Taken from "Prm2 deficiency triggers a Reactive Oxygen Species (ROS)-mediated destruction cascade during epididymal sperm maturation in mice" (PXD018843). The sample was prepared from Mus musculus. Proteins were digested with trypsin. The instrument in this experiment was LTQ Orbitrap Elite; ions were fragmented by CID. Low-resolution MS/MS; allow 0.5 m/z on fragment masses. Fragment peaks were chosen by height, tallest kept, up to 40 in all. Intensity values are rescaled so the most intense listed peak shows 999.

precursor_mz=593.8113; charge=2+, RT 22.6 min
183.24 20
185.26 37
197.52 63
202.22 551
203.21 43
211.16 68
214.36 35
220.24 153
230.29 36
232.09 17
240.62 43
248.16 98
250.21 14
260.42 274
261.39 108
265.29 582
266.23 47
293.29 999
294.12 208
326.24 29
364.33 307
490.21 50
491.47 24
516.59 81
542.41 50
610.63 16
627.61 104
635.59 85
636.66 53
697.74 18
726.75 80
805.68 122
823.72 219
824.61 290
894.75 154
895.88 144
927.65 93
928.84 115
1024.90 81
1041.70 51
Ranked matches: {"YEAPVHTEIK": "confident"}
Chemical formula: C54H83N13O17 | Theoretical neutral mass: 1185.6030 Da | Precursor mass error: +4.3 ppm | Explained intensity: 54% | Source protein: WAP four-disulfide core domain 10 (Wfdc10, Q09TK5) | Position in protein: 85-94 | Taxon: Mus musculus | Measured neutral mass: 1185.608 Da | Order taken from the database: Y1-E2, H6-E8, I9-K10
Ion assignments: 260.42 y2; 627.61 y5; 726.75 y6; 823.72 y7; 894.75 y8; 293.29 b2; 364.33 b3; 927.65 b8; 610.63 y5-NH3; 805.68 y7-H2O; 542.41 b5-H2O; 265.29 a2